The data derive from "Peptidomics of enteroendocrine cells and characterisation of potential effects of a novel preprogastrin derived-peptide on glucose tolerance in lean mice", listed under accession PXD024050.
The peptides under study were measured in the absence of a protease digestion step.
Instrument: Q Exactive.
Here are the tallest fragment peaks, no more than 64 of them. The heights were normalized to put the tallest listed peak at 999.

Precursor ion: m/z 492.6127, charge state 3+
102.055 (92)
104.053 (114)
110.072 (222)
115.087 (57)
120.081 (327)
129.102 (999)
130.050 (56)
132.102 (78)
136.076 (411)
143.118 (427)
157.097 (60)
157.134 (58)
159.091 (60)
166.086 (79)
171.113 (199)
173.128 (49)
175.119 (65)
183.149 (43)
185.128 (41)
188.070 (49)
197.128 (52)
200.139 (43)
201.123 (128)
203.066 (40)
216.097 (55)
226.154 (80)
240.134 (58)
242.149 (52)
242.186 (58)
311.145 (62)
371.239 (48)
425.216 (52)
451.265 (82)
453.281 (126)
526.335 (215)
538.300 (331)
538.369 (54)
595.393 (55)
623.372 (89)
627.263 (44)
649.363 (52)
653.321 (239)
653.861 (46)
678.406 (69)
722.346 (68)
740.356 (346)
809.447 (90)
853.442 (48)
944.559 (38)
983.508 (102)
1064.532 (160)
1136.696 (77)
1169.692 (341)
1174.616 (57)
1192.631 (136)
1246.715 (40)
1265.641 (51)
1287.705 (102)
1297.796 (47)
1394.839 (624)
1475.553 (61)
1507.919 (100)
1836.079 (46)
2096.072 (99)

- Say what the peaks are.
  132.102 is y1 +L, 451.265 is y3 +YR, 538.300 is y4 +S, 653.321 is y5 +D, 740.356 is y6 +S, 853.442 is y7 +L, 1064.532 is y10 +GGP, 1192.631 is y11 +K, 171.113 is b2 +AV, 526.335 is b6, 722.346 is y6-H2O, 1174.616 is y11-H2O, 1287.705 is y12-H2O, 226.154 is b5-H2O 2+, 143.118 is a2, 136.076 is Y immonium

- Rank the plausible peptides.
  1) AVLKGGPLSDSYRL: secure